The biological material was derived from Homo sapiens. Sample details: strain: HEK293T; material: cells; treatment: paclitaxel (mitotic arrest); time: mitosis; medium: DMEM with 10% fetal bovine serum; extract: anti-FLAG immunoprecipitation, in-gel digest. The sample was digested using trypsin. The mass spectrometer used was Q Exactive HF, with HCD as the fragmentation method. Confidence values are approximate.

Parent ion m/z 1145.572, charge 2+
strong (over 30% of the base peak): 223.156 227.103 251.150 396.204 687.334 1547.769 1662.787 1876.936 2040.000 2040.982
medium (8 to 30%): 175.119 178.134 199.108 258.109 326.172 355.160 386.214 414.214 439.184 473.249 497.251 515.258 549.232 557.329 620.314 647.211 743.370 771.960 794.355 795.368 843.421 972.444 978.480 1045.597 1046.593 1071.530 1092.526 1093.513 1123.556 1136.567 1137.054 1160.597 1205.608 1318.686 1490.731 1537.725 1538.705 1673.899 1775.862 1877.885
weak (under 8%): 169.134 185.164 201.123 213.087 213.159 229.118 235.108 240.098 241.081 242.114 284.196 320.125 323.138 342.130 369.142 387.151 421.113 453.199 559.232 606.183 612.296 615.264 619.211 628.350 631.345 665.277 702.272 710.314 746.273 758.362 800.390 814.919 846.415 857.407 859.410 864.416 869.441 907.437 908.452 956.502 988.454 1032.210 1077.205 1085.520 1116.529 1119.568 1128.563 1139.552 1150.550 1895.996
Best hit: HLYTLDGGDIINALC[Propionamide]FSPNR
Posterior probability: 90%
Mods: propionamide on C15
Formula: C101H156N28O31S
Theoretical neutral mass: 2289.1212 Da
Explained intensity: 50%
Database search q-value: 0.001
Taxon: Homo sapiens
Fragment annotation: {"175.119": "y1+", "386.214": "y3+", "473.249": "y4+", "620.314": "y5+", "794.355": "y6+", "907.437": "y7+", "978.480": "y8+", "1092.526": "y9+", "1205.608": "y10+", "1318.686": "y11+", "1490.731": "y13+", "1547.769": "y14+", "1662.787": "y15+", "1775.862": "y16+", "1876.936": "y17+", "2040.000": "y18+", "251.150": "b2+", "414.214": "b3+", "515.258": "b4+", "628.350": "b5+", "743.370": "b6+", "800.390": "b7+", "857.407": "b8+", "972.444": "b9+", "1085.520": "b10+", "396.204": "b3-H2O+", "497.251": "b4-H2O+", "223.156": "a2+", "1136.567": "prec-H2O++", "1137.054": "prec-NH3++", "201.123": "int(LD-CO)", "229.118": "int(LD)", "235.108": "int(FS)"}